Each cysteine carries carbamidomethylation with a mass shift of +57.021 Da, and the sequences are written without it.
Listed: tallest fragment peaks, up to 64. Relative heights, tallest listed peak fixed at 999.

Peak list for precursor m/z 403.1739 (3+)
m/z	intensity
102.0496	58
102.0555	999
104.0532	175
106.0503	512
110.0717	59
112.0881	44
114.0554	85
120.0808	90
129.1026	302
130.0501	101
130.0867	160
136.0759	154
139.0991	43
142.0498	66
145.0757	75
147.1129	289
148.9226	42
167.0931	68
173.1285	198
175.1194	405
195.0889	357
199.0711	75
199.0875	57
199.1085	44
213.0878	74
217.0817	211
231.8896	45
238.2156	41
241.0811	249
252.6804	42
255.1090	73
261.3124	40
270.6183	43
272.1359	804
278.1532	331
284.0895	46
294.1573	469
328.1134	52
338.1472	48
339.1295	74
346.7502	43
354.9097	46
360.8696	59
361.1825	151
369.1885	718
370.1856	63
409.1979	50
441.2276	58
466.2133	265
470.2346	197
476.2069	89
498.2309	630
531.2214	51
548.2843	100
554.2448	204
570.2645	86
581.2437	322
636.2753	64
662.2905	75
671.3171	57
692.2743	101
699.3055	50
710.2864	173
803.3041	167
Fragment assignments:
imm. E	102.0555
imm. M	104.0532
imm. R-NH3	112.0881
y1-H2O	129.1026
y1-NH3	130.0867
y1	147.1129
b2-NH3	255.1090
b2	272.1359
y2	278.1532
b3	369.1885
y3	409.1979
y4	466.2133
a4	470.2346
b4	498.2309
y5	581.2437
y6-H2O	692.2743
y6	710.2864
Peptide matches:
- RDPEEDGMMK - 99%
Modifications: none
Chemical formula: C47H78N14O19S2
Precursor mass error: -0.9 ppm
Explained intensity: 52%
Cleavages seen: 8 of 9
Observed mass: 1206.500 Da

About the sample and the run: The sample comes from Homo sapiens. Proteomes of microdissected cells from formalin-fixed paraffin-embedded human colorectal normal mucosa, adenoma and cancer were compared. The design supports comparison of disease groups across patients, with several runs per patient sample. Digestion enzyme: trypsin. Fragmentation was carried out by HCD.